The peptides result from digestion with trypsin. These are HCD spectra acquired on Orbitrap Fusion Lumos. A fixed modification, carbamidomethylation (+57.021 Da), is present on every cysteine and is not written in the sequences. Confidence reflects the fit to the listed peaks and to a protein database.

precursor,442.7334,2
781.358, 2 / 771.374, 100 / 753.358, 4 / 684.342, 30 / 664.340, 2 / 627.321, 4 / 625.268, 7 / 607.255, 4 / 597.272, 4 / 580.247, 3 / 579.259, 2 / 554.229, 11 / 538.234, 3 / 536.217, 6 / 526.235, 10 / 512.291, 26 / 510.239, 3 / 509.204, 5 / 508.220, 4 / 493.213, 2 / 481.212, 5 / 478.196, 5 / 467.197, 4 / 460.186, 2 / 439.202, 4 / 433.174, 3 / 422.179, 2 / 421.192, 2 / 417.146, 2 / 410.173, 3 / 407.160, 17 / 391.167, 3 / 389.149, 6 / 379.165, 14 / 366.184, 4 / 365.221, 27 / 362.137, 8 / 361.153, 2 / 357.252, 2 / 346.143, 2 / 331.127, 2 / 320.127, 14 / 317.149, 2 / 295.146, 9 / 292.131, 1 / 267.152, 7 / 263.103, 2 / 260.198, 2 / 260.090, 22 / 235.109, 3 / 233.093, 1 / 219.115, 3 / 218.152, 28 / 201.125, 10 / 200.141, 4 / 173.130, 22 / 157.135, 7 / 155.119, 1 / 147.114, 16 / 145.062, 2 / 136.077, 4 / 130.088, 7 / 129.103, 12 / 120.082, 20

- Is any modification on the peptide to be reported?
  No, none.

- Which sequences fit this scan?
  {"ISGDFFAK": "very strong"}

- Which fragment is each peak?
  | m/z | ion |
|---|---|
| 147.114 | y(1) +K |
| 218.152 | y(2) +A |
| 365.221 | y(3) +F |
| 512.291 | y(4) +F |
| 627.321 | y(5) +D |
| 684.342 | y(6) +G |
| 771.374 | y(7) +S |
| 201.125 | b(2) +IS |
| 129.103 | y(1)-H2O |
| 130.088 | y(1)-NH3 |
| 200.141 | y(2)-H2O |
| 753.358 | y(7)-H2O |
| 173.130 | a(2) |
| 145.062 | int SG |
| 219.115 | int FA |
| 235.109 | int DF-CO |
| 260.090 | int SGD |
| 263.103 | int DF |
| 267.152 | int FF-CO |
| 295.146 | int FF |
| 320.127 | int GDF |
| 366.184 | int FFA |
| 407.160 | int SGDF |
| 410.173 | int DFF |
| 467.197 | int GDFF |
| 481.212 | int DFFA |
| 120.082 | immonium F |

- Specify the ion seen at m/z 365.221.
  Ion y(3) is the peak at m/z 365.221: the last 3 residues (FAK), charge 1+.